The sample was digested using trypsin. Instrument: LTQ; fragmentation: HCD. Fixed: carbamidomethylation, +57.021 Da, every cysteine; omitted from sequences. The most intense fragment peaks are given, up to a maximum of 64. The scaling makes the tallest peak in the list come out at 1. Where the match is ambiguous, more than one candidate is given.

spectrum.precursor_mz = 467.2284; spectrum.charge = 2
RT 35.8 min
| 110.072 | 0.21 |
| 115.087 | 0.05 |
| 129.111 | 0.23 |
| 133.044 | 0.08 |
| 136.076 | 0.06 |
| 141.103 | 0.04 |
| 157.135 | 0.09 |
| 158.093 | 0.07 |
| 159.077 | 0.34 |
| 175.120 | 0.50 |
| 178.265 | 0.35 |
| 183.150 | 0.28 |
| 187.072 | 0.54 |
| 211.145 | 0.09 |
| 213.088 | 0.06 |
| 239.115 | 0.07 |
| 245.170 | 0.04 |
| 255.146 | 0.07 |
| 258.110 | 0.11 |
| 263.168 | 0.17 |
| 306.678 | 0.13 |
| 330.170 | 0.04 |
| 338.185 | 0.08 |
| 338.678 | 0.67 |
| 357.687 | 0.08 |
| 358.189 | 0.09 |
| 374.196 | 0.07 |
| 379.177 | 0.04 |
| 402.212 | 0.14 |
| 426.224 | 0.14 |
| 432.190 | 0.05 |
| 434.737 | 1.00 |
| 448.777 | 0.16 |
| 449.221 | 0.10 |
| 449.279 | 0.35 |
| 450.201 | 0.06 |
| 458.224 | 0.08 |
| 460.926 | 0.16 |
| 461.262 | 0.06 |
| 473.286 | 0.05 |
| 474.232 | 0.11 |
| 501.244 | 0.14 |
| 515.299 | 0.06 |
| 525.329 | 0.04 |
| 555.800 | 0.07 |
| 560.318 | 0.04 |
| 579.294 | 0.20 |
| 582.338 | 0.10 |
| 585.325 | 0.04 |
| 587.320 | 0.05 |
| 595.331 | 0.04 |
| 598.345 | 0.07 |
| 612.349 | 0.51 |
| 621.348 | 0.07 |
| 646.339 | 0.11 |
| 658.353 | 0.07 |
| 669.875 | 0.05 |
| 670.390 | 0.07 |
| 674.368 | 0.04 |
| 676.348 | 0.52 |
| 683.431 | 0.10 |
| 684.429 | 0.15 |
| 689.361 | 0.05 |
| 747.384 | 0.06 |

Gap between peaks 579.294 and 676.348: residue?
A gap of 97.054 fits proline (P), residue mass 97.053.

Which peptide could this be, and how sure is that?
1. DAAPISGM[Oxidation]R: very high

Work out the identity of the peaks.
158.093: y1-NH3, 159.077: a2, 175.120: y1, 187.072: b2, 258.110: b3, 306.678: y6-CH4SO++, 338.678: y6++, 374.196: y7++, 379.177: y3, 402.212: y4-CH4SO, 458.224: parent-H2O++, 515.299: y5-CH4SO, 579.294: y5, 612.349: y6-CH4SO, 676.348: y6, 747.384: y7

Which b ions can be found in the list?
b2 and b3.

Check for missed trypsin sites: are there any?
None present.

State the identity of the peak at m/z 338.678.
Assignment for m/z 338.678: y6++, i.e. the last 6 residues (PISGMR), charge 2+.